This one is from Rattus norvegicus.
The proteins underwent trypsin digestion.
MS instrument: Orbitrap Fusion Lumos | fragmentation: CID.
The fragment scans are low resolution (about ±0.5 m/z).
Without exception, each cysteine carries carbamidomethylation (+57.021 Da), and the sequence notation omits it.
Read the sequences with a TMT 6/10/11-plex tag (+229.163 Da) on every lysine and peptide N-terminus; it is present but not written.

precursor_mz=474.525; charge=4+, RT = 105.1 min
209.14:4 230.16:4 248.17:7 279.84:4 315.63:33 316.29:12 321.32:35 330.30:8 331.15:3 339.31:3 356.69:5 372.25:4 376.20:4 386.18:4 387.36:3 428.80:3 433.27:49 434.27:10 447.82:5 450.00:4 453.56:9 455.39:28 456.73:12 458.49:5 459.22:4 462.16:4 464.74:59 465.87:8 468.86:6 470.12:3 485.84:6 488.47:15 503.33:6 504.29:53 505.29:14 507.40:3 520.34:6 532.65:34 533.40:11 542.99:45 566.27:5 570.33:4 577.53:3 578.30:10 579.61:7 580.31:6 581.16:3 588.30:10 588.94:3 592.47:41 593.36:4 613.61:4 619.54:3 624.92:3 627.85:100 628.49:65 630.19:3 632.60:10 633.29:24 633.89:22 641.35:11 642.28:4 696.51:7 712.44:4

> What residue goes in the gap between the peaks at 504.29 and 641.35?
They sit 137.06 apart, and that matches histidine (H) (residue mass 137.06).

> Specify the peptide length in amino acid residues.
13 amino acid residues.

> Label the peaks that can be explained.
376.20: y1, 433.27: y2, 504.29: y3, 641.35: y4, 321.32: y4^2, 712.44: y5, 633.29: y10^2, 386.18: b1, 630.19: b3, 315.63: b3^2, 542.99: b7^2, 592.47: b8^2, 627.85: b9^2, 464.74: b10^3, 488.47: b11^3, 434.27: y2+i, 505.29: y3+i, 642.28: y4+i

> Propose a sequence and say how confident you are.
REDLLNNVAHAGK (confident)

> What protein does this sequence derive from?
4-aminobutyrate aminotransferase, mitochondrial (Abat, P50554), residues 401 to 413.

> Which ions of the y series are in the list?
y1, y2, y3, y4, y5 and y10.

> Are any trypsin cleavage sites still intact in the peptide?
It contains 1, located after R1.